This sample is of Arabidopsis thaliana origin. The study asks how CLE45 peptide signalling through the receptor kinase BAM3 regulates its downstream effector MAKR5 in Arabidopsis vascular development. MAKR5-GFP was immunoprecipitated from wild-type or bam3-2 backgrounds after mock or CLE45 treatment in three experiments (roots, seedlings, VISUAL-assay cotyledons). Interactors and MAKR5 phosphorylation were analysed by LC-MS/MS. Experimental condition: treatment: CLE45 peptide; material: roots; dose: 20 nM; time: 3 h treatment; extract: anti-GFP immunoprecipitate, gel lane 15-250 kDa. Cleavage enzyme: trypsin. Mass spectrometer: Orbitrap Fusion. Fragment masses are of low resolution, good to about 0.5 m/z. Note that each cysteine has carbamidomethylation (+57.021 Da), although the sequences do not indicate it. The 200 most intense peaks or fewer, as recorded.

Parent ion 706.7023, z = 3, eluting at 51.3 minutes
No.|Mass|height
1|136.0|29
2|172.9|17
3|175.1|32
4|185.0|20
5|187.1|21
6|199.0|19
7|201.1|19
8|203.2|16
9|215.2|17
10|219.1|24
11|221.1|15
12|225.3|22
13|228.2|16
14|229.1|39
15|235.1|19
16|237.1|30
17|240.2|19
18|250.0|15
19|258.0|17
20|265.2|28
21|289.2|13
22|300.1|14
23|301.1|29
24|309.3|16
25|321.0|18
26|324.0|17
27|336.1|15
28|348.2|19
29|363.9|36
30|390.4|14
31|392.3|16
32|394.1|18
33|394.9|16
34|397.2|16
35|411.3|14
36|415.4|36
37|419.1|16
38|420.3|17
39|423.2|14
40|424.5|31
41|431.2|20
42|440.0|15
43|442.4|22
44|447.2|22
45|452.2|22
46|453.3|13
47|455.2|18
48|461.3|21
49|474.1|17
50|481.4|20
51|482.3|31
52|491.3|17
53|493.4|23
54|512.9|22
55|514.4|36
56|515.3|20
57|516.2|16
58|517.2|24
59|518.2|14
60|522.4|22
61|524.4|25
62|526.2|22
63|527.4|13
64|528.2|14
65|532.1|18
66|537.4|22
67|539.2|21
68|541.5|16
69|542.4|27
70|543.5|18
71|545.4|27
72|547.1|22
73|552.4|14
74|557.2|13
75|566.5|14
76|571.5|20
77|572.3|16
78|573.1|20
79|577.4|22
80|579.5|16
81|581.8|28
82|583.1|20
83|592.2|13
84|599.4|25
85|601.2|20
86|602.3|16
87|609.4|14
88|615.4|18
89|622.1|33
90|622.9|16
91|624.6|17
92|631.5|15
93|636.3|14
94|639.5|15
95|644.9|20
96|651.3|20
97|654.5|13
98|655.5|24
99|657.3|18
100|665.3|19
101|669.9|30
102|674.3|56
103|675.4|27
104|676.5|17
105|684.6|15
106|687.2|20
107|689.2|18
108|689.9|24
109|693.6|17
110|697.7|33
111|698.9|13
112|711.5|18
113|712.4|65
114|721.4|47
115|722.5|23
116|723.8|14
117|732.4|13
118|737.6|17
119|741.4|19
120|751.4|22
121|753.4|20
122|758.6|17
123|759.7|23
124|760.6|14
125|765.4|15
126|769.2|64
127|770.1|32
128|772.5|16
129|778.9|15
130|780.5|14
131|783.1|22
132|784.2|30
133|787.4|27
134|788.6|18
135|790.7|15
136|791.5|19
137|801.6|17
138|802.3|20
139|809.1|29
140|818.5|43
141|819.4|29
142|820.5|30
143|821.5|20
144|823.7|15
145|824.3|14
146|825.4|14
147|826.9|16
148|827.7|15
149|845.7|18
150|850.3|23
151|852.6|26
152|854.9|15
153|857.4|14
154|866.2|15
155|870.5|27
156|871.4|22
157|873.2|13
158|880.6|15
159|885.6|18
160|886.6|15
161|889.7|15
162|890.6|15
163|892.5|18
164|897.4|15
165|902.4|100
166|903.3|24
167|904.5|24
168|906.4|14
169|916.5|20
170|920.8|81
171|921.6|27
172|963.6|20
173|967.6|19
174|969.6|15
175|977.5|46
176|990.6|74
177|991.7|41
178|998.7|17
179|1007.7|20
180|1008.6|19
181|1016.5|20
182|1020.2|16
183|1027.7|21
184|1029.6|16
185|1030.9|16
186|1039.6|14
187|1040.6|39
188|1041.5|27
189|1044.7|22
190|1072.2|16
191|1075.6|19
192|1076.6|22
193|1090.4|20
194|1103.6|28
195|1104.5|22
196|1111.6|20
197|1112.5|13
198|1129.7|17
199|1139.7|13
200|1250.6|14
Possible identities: {"KANDILGYDLLDICVNGPK": 0.99}
Mods: only the fixed ones
Theoretical neutral mass: 2117.0827 Da
Precursor error: +1.1 ppm
Explained intensity: 16%
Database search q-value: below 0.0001
Neutral mass: 2117.085 Da
Order not fixed by the main ion series: K1-D4, Y8-D9, N16-K19
Matched peaks: 902.4 y8, 990.6 b9, 712.4 b7, 674.3 y6, 977.5 b18-H2O++, 991.7 b9 isotope, 514.4 y5, 415.4 y4, 136.0 Imm-Y, 1103.6 b10, 675.4 y6 isotope, 542.4 b5, 787.4 y7, 852.6 b15++, 655.5 b6, 1104.5 b10 isotope, 845.7 y15++, 552.4 b10++